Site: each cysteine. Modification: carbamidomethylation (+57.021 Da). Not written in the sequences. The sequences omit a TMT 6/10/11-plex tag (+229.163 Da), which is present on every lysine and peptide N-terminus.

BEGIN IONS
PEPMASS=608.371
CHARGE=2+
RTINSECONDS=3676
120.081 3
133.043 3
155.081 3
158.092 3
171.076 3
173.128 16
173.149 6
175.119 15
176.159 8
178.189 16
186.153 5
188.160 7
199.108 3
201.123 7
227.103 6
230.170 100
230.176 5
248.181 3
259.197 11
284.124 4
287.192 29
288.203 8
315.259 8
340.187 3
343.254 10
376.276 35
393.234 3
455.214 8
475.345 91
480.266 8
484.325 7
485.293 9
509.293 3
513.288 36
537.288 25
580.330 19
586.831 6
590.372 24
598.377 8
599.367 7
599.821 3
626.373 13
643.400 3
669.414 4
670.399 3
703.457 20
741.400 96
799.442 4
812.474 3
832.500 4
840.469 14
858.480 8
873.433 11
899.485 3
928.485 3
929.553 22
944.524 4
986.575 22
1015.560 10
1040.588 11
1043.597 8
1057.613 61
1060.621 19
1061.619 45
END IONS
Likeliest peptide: GPEIDVK
Confidence: 0.50
Runners-up: GPELDVK (0.50)
I/L variants: identical fragment masses.
Measured neutral mass: 1214.727 Da
Identified fragments, taking the likeliest candidate: PE-CO internal at 199.108, PE internal at 227.103, intact tag at 230.170, a1 at 259.197, b1 at 287.192, PEI internal at 340.187, y1 at 376.276, PEID internal at 455.214, y2 at 475.345, a3 at 485.293, b3 at 513.288, y3 at 590.372, a4 at 598.377, precursor-H2O^2 at 599.367, b4 at 626.373, y4 at 703.457, b5 at 741.400, a6 at 812.474, y5 at 832.500, b6 at 840.469, y6 at 929.553

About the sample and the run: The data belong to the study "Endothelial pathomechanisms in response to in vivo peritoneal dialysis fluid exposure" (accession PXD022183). This one is from Homo sapiens. The proteins had been digested by trypsin. Fragmentation: HCD; instrument: Q Exactive.